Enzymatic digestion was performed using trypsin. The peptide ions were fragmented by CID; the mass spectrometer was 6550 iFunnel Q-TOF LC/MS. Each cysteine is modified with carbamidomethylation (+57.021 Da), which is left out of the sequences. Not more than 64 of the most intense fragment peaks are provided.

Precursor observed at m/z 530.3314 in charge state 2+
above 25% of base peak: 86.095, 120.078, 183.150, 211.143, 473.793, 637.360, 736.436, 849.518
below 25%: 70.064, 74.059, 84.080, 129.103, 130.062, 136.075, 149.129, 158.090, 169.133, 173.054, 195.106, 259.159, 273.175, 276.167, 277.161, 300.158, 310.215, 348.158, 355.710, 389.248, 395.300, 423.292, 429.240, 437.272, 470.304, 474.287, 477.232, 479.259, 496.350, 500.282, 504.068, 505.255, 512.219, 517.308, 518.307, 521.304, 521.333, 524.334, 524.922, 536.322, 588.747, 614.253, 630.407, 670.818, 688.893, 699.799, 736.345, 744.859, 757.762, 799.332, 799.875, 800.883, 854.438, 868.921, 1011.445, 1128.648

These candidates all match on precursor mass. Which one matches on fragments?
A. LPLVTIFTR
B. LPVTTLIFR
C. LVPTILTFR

Candidate A. In terms of matched b and y ions, the counts are 9 for A, 4 for B and 4 for C.

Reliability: 99%
Assigned peaks:
* 70.064 = imm(P)
* 74.059 = imm(T)
* 86.095 = imm(L/I)
* 120.078 = imm(F)
* 158.090 = y1-NH3
* 183.150 = a2
* 211.143 = b2
* 276.167 = y2
* 395.300 = a4
* 423.292 = b4
* 473.793 = y8++
* 496.350 = a5
* 518.307 = y4-H2O
* 521.333 = parent-H2O++
* 524.334 = b5
* 536.322 = y4
* 637.360 = y5
* 736.436 = y6
* 849.518 = y7